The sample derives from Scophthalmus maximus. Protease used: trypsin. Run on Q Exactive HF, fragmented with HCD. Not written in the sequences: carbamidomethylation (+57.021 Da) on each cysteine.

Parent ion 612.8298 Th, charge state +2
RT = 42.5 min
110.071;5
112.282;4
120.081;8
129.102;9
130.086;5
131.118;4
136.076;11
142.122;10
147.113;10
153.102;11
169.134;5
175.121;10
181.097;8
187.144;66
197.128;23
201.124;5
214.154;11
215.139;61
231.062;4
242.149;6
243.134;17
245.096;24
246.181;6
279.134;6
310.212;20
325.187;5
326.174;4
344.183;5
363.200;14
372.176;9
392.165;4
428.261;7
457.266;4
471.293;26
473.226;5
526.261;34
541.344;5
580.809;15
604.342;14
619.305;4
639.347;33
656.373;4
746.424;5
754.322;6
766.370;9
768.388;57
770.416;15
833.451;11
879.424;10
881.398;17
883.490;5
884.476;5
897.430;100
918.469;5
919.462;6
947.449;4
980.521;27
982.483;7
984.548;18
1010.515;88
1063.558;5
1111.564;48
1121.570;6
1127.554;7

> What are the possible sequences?
ITIEELYSTR 0.99

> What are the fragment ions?
175.121 [y1] | 363.200 [y3] | 526.261 [y4] | 639.347 [y5] | 768.388 [y6] | 897.430 [y7] | 1010.515 [y8] | 1111.564 [y9] | 215.139 [b2] | 457.266 [b4] | 879.424 [y7-18] | 197.128 [b2-18] | 310.212 [b3-18] | 187.144 [a2] | 243.134 [internal-IE] | 326.174 [internal-TIE-18] | 344.183 [internal-TIE] | 372.176 [internal-IEE] | 473.226 [internal-TIEE] | 136.076 [imm(Y)]

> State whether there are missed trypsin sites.
No site was missed.

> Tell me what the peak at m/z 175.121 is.
What appears at m/z 175.121 is y1, namely the last residue (R), charge 1+.

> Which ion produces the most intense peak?
The signal at m/z 897.430 corresponds to y7, namely the last 7 residues (EELYSTR), charge 1+.